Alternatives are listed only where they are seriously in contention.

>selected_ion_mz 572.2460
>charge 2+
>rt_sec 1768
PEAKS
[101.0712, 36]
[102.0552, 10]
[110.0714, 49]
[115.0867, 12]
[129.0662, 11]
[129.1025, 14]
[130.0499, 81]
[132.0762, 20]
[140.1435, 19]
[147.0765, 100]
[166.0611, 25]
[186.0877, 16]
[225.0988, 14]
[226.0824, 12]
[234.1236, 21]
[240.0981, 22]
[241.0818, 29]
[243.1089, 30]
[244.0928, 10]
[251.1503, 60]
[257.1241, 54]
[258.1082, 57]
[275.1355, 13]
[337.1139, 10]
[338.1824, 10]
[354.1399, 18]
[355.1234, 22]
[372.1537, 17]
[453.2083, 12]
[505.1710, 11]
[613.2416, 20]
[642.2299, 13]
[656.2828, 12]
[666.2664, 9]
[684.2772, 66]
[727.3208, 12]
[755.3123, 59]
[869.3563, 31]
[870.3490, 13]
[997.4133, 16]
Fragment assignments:
immonium Q	101.0712
immonium H	110.0714
y1-H2O	129.0662
y1-NH3	130.0499
y1	147.0765
int AN	186.0877
int HS	225.0988
int NQ	243.1089
b2	251.1503
y2-H2O	257.1241
y2-NH3	258.1082
y2	275.1355
b3	338.1824
y3-NH3	372.1537
b4	453.2083
b5	613.2416
a6	656.2828
b6-H2O	666.2664
b6	684.2772
a7	727.3208
b7	755.3123
b8	869.3563
b9	997.4133
Proposed sequence: IHSDC[+57.0215]AANQQ
Conf.: 0.99
PTMs: carbamidomethylation on C5
Explained intensity: 74%
Bond coverage: 8 of 9
Observed mass: 1142.477 Da
Stretches of unproven order: I1-H2

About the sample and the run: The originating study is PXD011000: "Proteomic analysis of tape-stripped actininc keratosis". The sample was obtained from Homo sapiens. Digestion: trypsin. The mass spectrometer used was Q Exactive, with HCD as the fragmentation method.